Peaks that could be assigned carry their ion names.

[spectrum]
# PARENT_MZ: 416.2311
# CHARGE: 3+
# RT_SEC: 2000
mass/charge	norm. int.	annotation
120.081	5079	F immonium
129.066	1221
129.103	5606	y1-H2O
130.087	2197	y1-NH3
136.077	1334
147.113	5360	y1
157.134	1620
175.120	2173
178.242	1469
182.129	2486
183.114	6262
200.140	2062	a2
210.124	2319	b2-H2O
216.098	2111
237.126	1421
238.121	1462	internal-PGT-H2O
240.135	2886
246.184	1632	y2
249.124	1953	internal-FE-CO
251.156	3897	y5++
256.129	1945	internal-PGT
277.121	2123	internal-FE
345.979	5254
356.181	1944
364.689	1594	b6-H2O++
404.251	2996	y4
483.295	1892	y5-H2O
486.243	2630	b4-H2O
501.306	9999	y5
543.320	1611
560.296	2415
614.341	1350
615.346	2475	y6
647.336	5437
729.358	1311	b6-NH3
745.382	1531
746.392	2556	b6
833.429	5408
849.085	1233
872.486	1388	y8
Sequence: QVFEKNPGTVK
Estimated probability: 99%
Modifications: none; Chemical formula: C56H91N15O17; Error: -0.2 ppm; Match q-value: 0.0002; Source protein: Large ribosomal subunit protein eL20 (rpl-18A, O44480); Organism: Caenorhabditis elegans; Precursor neutral mass: 1245.671 Da; Order not shown by the fragments: Q1-F3, E4-K5, G8-T9

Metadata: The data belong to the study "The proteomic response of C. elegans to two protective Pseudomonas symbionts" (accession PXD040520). This one is from Caenorhabditis elegans. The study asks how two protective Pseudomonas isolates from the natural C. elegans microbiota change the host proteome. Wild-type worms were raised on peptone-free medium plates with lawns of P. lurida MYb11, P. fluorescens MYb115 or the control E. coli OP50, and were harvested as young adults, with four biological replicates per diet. Sample details: material: whole body; genotype: wild type; treatment: Escherichia coli OP50 (control); time: 12 h post L4 (young adult); medium: peptone-free medium plates. Cleavage enzyme: trypsin. MS instrument: Orbitrap Fusion Lumos | fragmentation: HCD.